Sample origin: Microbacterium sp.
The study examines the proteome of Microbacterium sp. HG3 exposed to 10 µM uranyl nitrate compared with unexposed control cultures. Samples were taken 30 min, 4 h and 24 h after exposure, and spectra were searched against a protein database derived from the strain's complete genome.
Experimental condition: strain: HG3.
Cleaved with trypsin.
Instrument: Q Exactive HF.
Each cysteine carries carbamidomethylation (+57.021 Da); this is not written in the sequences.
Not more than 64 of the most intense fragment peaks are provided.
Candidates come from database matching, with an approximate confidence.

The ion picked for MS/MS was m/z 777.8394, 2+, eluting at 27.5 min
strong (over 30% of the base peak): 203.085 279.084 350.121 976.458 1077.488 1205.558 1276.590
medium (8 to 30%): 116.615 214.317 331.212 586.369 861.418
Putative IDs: {"M(ox)MAQTDCDGVVVGR": 0.60, "MM(ox)AQTDCDGVVVGR": 0.40}
Peak identities (best match): 203.09 internal MA; 279.08 b2; 331.21 y3; 350.12 b3; 586.37 y6; 861.42 y8; 976.46 y9; 1077.49 y10; 1205.56 y11; 1276.59 y12